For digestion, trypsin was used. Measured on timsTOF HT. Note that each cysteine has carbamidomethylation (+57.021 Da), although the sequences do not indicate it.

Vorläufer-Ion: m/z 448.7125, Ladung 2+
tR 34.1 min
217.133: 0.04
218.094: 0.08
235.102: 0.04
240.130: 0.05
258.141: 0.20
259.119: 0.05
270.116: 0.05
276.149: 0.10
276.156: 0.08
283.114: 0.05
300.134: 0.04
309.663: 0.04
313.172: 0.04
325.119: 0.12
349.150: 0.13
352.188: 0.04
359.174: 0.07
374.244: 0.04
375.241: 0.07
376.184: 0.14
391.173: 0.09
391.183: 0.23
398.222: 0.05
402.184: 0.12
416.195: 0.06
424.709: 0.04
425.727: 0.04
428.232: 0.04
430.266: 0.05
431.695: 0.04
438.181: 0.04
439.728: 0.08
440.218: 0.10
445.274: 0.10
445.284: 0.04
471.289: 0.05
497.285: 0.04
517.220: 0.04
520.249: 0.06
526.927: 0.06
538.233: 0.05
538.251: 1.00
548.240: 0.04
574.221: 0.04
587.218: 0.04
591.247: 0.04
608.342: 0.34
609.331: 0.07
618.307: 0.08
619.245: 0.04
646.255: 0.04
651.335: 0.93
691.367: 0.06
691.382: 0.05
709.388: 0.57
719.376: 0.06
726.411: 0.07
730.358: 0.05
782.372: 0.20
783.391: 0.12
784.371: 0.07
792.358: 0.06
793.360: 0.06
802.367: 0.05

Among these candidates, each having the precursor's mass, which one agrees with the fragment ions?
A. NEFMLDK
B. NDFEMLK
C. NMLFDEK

Chosen: C (NMLFDEK). Number of matched b and y ions: 1 for A, 1 for B and 6 for C.

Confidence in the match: highly likely, 95%
Peak labels: 276.156 y2, 391.183 y3, 538.251 y4, 651.335 y5, 782.372 y6, 359.174 b3, 258.141 y2-H2O, 218.094 a2, 376.184 internal-LFD